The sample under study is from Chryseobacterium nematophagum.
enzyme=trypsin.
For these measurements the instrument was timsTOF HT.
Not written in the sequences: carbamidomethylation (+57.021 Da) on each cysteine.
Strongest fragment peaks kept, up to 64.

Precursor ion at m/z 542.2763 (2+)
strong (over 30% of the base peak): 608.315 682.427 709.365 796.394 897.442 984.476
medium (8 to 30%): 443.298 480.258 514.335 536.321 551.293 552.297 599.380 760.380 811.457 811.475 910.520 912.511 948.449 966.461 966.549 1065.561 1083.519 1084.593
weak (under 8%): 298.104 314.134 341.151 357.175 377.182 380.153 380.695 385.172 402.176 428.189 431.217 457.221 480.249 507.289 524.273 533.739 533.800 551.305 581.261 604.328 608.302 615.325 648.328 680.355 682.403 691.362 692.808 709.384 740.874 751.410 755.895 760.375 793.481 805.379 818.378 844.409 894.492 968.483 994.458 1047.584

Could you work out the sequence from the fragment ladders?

Neutral precursor mass: 1082.538 Da, from m/z 542.2763 at charge 2+.

The y ions, taken from the C-terminus, build up from water plus a proton (19.018):
y ion 480.258: +461.240 = a gap (residues unknown)
y ion 551.293: +71.035 = A
y ion 608.315: +57.022 = G
y ion 709.365: +101.050 = T
y ion 796.394: +87.029 = S
y ion 897.442: +101.048 = T
y ion 984.476: +87.034 = S
What is left from the last y ion to MH+: 99.07 = V

Putting the steps together: VSTSTGA[461.240]. This is not a full sequence.

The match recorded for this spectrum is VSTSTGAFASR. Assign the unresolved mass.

461.240: FASR, 461.239 by calculation
Calculated mass 1082.536 Da; observed 1082.538 Da.

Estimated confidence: confident
Peak annotations:
mz,ion
357.175,b4-H2O+
377.182,int TGAF
480.258,y4+
551.293,y5+
608.315,y6+
709.365,y7+
796.394,y8+
897.442,y9+
966.461,y10-H2O+
984.476,y10+